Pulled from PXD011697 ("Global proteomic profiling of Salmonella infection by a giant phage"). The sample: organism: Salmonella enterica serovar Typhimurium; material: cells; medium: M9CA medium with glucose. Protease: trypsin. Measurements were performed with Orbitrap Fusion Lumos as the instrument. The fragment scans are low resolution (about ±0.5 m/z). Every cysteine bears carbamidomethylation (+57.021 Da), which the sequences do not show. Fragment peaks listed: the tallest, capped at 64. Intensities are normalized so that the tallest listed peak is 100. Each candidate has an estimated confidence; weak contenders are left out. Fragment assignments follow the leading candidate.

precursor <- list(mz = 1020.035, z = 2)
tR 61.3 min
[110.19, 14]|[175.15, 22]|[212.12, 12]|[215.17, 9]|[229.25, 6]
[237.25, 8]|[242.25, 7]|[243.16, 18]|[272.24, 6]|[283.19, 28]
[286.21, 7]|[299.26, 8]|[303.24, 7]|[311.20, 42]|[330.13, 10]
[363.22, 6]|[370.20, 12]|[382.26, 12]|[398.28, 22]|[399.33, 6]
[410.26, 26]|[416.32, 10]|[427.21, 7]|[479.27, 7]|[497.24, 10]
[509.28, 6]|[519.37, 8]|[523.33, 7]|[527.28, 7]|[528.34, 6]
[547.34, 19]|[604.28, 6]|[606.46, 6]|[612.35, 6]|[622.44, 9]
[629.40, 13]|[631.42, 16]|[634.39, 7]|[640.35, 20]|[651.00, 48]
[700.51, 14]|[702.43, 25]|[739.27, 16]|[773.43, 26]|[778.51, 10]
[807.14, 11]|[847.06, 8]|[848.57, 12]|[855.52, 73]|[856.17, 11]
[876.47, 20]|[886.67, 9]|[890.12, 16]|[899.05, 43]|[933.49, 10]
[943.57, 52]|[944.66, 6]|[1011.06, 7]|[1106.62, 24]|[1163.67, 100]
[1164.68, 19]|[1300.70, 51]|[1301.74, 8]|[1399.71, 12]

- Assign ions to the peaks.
  y1 +R 175.15; y2 +Q 303.24; y3 +L 416.32; y5 +SQ 631.42; y6 +A 702.43; y7 +A 773.43; y8 +L 886.67; y9 +G 943.57; y10 +Y 1106.62; y11 +G 1163.67; y12 +H 1300.70; y12 2+ 651.00; y13 +V 1399.71; y13 2+ 700.51; y15 2+ +GV 778.51; y16 2+ +G 807.14; y17 2+ +P 855.52; y18 2+ +S 899.05; b2 +LE 243.16; b3 +S 330.13; b4 +P 427.21; b7 +GGV 640.35; b8 +V 739.27; b9 +H 876.47; b10 +G 933.49; y2-NH3 286.21; y3-H2O 398.28; y4-NH3 527.28; y18-H2O 2+ 890.12; b4-NH3 410.26; b6-H2O 523.33; b7-H2O 622.44; a2 215.17; a7 612.35; a9 848.57; prec-H2O 2+ 1011.06; immonium H 110.19; y9 M+1 944.66; y11 M+1 1164.68; y12 M+1 1301.74

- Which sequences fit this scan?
  LESPGGVVHGYGLAASQLQR
Est. probability: 99%
Next best: none found

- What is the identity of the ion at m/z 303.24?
  For m/z 303.24, the assignment is y2: the last 2 residues (QR), charge 1+.

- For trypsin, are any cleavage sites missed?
  It has none.

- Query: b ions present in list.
  b2, b3, b4, b7, b8, b9 and b10.